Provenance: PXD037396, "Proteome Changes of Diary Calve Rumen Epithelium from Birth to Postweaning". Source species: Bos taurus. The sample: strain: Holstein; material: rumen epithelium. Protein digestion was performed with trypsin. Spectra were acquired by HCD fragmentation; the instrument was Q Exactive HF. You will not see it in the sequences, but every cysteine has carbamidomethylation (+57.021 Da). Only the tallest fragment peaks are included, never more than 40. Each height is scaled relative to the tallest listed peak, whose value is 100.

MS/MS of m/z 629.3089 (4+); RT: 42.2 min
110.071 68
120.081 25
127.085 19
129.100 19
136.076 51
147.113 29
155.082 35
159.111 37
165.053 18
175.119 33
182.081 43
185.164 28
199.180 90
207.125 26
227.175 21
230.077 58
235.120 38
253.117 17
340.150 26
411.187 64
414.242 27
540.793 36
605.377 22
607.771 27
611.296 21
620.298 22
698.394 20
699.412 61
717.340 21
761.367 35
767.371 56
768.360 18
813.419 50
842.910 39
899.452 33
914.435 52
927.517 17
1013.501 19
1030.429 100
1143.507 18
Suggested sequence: GPMAHLLHGVHEQNYIPHVMAY (90%)
Modifications: none | Elemental formula: C114H168N32O29S2 | Share of listed intensity explained: 27% | Backbone bonds with an ion: 7 of 21 | Protein: Alkaline phosphatase, tissue-nonspecific isozyme (ALPL, P09487) | Location: 465-486 | Protein's organism: Bos taurus | Precursor neutral mass: 2513.206 Da | Stretches of unproven order: G1-P2, M3-N14, H18-M20
Identified fragments: 110.071 H immonium | 127.085 a2+ | 136.076 Y immonium | 155.082 b2+ | 182.081 y1+ | 253.117 y2+ | 620.298 y5+ | 717.340 y6+ | 761.367 b14++ | 842.910 b15++ | 899.452 b16++